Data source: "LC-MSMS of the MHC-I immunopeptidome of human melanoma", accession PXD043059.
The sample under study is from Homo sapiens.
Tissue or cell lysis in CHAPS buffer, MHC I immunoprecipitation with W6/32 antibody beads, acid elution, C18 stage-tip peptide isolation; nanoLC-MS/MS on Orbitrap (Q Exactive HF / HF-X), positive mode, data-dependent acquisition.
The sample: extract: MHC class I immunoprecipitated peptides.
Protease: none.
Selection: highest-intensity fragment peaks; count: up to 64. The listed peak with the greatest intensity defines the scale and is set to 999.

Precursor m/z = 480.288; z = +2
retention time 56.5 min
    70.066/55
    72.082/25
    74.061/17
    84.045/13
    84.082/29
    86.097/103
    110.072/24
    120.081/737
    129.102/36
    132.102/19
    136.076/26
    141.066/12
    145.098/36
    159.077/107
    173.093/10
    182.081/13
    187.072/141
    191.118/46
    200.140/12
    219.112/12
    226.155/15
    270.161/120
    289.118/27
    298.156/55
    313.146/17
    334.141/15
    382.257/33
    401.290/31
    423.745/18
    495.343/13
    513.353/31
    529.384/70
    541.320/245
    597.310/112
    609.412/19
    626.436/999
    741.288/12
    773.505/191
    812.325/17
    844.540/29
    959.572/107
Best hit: DAFPKRIL
Assignment confidence: 98%
Mods: none
Elemental formula: C45H74N12O11
Calculated monoisotopic mass: 958.5600 Da
Explained intensity: 76%
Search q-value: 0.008
Protein: Zinc finger protein 195 (ZNF195, O14628)
Location: 165-172
Measured neutral mass: 958.561 Da
Residues whose order the peaks leave open: R6-I7
Explained peaks:
70.066  imm P
84.082  imm K-NH3
86.097  imm L/I
120.081  imm F
132.102  y1
159.077  a2
187.072  b2
191.118  AF-CO internal
219.112  AF internal
226.155  PK internal
334.141  b3
382.257  PKR internal
401.290  y3
495.343  PKRI internal
529.384  y4
609.412  y5-NH3
626.436  y5
773.505  y6
844.540  y7
959.572  parent